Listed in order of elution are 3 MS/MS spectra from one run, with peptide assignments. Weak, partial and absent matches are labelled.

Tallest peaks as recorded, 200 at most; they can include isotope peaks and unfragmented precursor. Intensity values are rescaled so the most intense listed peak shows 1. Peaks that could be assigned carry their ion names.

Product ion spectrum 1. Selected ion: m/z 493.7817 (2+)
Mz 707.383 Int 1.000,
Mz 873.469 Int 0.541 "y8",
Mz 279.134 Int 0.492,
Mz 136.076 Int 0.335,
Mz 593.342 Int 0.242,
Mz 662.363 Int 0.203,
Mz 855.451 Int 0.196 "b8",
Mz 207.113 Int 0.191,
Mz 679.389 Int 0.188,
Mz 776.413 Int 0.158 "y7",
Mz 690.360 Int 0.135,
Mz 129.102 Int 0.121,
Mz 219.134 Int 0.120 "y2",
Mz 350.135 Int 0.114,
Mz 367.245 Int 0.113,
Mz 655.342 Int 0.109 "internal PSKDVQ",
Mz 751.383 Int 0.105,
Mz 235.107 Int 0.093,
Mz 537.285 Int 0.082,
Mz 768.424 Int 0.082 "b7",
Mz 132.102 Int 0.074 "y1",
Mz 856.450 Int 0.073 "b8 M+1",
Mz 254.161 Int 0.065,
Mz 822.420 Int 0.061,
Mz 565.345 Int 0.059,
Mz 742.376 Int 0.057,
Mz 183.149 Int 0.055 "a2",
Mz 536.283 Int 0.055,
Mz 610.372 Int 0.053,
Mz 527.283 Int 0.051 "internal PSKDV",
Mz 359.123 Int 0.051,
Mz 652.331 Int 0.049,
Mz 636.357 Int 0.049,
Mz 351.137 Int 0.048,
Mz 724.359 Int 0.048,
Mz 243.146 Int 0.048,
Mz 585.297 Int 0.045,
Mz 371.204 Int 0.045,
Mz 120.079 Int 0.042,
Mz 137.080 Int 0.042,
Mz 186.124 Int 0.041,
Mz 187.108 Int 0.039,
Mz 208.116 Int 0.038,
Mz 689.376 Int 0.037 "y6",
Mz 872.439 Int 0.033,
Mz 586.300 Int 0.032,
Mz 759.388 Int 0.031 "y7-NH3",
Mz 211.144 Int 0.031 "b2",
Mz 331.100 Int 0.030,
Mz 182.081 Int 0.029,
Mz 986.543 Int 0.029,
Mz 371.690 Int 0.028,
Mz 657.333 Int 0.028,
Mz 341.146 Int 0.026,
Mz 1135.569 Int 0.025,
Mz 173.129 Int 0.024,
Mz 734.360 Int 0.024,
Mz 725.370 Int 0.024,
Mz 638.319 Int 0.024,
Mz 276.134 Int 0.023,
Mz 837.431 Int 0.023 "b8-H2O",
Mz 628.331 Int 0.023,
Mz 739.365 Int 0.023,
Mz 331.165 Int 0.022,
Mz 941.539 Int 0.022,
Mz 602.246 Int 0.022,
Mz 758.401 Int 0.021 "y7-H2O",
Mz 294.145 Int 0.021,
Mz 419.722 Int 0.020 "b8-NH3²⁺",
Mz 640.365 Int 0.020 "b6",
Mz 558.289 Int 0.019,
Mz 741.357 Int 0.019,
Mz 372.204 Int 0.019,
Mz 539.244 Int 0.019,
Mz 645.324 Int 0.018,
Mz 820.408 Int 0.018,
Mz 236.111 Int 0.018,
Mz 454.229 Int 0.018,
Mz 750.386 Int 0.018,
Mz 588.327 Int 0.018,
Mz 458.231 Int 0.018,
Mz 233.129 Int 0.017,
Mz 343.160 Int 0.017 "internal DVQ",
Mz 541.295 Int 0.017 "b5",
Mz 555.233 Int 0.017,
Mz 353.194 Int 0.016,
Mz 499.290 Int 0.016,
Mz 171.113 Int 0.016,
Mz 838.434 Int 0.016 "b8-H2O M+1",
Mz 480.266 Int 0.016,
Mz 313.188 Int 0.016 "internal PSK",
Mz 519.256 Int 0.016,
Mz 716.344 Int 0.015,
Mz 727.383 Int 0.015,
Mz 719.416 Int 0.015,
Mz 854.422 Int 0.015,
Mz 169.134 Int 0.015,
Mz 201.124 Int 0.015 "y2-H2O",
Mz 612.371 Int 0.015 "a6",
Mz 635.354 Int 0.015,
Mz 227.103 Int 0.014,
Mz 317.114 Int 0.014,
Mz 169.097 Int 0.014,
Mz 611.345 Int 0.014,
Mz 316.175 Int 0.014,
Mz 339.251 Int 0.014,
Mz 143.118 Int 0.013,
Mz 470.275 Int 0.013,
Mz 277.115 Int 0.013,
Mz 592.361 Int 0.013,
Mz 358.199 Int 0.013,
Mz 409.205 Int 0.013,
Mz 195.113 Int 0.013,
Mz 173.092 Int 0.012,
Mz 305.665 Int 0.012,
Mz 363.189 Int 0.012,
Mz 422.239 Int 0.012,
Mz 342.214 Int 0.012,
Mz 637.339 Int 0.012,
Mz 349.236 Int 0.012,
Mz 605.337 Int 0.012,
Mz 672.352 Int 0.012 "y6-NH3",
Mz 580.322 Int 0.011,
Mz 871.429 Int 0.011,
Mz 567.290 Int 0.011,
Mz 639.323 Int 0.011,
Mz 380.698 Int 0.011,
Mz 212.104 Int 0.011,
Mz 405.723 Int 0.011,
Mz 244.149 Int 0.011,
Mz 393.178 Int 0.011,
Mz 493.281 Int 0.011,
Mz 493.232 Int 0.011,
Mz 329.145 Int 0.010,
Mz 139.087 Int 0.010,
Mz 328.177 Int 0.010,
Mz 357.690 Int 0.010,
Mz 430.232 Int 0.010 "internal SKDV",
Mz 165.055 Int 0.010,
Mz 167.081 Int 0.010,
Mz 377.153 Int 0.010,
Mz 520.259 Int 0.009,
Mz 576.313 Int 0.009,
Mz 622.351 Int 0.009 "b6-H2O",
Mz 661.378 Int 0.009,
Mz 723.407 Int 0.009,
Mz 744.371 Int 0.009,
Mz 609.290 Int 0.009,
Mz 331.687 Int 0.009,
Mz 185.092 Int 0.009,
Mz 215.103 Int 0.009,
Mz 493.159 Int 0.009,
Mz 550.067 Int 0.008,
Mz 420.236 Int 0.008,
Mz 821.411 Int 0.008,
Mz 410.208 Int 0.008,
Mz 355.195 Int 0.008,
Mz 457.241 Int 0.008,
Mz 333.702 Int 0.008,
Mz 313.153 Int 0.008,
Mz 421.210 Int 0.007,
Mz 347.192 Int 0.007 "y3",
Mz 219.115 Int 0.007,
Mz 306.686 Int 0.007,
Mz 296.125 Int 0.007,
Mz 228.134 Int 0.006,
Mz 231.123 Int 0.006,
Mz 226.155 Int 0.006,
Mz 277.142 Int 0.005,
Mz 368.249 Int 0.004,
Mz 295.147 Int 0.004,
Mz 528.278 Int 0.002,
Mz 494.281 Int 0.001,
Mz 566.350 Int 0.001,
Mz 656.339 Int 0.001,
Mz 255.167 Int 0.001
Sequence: LPSKDVQSL
Est. probability: 95%
Share of listed intensity explained: 23%; From protein: Sorting nexin-25 (SNX25, Q9H3E2)
Likely co-fragmented peptide: YADVGGKQF [z=2] - b2 235.107, y2 294.145, b3 350.135, y3 422.239, y5 536.283, y6 635.354, y8 821.411

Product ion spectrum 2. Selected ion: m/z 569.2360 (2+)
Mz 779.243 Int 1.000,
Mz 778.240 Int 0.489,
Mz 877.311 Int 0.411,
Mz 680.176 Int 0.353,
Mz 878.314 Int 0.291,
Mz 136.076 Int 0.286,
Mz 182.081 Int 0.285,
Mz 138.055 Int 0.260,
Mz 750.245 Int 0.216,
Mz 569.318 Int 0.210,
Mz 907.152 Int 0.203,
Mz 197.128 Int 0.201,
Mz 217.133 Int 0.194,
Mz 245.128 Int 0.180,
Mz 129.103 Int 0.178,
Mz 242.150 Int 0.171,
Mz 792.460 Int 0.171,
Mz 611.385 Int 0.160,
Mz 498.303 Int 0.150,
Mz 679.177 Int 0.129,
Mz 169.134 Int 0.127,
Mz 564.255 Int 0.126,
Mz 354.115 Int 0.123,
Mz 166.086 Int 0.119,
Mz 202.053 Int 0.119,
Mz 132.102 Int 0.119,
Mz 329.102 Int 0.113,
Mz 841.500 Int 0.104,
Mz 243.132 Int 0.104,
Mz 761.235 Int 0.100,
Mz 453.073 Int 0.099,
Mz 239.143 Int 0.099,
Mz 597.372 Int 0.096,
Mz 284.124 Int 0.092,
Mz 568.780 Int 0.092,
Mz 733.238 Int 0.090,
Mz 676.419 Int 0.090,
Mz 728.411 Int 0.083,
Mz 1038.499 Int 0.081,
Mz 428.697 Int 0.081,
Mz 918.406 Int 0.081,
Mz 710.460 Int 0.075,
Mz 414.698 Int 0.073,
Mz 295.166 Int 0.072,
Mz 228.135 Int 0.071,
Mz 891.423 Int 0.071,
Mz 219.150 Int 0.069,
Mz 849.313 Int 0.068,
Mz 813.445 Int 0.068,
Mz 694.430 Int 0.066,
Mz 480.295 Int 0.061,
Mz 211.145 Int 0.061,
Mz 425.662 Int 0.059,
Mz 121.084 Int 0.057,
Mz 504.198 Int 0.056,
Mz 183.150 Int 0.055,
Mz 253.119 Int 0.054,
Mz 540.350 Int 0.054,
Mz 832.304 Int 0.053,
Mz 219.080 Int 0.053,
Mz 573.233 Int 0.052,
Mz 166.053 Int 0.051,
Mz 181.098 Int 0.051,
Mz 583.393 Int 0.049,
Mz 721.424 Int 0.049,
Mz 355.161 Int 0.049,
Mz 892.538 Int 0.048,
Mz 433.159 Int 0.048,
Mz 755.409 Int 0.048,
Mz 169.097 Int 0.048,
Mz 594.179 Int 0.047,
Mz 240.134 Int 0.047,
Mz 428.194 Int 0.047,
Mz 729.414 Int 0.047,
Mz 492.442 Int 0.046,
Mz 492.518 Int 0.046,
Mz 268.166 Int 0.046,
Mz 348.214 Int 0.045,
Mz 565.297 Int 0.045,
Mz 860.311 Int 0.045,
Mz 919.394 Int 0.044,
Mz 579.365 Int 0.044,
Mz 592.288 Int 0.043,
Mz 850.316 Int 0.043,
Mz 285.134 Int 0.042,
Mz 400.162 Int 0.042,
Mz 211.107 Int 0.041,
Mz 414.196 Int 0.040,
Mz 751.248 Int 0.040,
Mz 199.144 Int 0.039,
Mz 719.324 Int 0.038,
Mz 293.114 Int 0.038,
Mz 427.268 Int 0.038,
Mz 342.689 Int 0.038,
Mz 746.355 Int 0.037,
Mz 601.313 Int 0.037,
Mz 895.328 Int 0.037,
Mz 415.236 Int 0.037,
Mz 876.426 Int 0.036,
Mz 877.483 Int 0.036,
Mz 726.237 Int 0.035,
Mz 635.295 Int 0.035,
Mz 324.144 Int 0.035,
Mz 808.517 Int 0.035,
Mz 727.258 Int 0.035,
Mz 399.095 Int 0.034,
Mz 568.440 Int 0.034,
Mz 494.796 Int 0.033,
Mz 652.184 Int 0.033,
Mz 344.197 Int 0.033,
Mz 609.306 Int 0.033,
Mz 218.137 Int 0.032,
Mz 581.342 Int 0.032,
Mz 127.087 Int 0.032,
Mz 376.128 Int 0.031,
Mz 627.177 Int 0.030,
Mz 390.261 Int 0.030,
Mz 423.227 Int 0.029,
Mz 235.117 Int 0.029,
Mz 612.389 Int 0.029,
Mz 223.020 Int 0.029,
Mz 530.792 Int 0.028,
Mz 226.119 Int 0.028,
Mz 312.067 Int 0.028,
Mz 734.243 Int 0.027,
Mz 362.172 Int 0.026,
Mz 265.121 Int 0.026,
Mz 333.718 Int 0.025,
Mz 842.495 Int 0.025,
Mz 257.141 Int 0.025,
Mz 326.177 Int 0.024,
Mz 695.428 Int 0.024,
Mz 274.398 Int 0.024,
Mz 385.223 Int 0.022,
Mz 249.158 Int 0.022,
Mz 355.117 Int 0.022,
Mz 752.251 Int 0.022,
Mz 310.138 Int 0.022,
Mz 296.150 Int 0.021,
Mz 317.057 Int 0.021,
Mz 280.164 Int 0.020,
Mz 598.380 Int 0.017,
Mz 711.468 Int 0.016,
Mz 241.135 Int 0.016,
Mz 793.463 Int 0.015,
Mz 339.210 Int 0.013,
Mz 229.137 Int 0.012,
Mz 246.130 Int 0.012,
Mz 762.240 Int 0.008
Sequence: unknown
A peptide near this m/z would explain some peaks: FPVAGQKLIY [z=2] - y1 182.081, b2 245.128, y2 295.166, b3 344.197, b4 415.236, y6 721.424, b7 728.411, y7 792.460

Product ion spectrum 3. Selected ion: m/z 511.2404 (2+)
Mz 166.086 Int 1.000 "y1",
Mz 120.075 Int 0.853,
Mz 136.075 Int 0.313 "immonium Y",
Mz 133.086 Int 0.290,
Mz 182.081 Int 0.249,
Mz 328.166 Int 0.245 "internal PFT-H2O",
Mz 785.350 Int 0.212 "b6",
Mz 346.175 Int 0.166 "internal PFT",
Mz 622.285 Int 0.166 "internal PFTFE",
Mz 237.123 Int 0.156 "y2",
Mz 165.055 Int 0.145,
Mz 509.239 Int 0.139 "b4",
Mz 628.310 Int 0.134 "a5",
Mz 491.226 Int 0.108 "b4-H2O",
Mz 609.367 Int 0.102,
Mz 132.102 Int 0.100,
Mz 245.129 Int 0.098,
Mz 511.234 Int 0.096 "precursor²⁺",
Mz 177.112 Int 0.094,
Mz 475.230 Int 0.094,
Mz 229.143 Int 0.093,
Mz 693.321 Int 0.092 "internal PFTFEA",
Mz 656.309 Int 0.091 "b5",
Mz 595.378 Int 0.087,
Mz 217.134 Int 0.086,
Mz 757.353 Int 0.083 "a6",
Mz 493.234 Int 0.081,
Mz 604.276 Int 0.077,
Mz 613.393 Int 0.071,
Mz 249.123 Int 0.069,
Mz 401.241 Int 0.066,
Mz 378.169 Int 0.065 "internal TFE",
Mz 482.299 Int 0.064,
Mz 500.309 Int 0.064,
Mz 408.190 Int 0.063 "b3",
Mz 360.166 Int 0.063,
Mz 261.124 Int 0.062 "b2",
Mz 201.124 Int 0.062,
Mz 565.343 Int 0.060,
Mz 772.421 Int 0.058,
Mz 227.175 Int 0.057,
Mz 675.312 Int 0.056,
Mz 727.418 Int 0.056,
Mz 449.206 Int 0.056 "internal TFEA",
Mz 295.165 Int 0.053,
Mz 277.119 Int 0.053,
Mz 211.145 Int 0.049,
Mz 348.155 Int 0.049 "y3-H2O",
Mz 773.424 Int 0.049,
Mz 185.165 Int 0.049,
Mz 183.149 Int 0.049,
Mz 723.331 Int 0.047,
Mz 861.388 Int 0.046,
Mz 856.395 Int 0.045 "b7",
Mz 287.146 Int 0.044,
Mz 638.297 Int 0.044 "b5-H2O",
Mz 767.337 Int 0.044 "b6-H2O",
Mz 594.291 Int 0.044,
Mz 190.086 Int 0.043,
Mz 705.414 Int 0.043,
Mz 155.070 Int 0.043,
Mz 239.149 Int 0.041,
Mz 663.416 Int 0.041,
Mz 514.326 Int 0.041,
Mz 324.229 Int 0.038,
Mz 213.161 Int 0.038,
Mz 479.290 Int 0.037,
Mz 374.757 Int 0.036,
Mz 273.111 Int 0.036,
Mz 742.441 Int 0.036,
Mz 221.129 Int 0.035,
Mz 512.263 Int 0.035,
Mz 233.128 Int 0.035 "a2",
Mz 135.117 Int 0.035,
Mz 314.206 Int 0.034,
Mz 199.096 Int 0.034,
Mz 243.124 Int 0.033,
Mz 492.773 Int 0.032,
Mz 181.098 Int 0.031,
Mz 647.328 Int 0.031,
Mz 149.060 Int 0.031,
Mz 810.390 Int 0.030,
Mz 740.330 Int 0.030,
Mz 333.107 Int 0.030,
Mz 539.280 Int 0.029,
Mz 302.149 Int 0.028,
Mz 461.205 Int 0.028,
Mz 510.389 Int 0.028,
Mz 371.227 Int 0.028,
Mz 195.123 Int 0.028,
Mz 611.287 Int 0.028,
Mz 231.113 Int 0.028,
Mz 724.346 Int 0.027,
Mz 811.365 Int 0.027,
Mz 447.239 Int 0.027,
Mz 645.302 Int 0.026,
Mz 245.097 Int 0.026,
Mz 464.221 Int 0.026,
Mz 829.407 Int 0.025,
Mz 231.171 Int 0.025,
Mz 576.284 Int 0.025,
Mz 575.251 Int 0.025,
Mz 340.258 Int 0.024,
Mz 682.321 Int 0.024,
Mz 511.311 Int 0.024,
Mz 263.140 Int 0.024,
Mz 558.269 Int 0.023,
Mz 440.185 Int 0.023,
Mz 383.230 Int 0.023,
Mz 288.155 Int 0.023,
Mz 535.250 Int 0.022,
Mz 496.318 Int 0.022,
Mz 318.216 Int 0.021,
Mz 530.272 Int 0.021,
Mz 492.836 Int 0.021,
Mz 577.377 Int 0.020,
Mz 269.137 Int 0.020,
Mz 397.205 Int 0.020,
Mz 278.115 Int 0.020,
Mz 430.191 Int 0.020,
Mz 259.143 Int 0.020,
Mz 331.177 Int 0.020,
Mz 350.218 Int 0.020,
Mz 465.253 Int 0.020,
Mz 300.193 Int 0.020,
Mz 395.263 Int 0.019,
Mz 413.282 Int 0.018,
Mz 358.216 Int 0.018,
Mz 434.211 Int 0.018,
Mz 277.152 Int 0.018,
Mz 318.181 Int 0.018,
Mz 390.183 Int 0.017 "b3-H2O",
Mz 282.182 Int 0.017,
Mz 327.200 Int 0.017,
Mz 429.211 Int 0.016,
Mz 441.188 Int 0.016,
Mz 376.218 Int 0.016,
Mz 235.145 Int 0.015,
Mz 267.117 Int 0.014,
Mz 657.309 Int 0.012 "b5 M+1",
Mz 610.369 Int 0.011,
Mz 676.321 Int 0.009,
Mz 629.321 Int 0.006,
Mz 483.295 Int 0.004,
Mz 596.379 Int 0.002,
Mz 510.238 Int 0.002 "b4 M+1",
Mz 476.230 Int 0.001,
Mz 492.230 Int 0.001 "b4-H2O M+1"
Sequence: YPFTFEAF
Est. probability: 95%
Share of listed intensity explained: 38%; From protein: Tectonic-like complex member MKS1 (MKS1, Q9NXB0)

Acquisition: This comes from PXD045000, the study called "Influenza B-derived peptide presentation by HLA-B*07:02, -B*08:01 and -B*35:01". The sample analysed here came from Homo sapiens. Conditions of this sample: strain: C1R.B*35:01; material: B-lymphoblastoid cells; genotype: transfected with HLA-B*35:01; treatment: uninfected; extract: HLA class I peptides immunopurified with W6/32 antibody; fraction: pool 2. Peptides analyzed as is, no protease digest. Mass spectrometer: Q Exactive.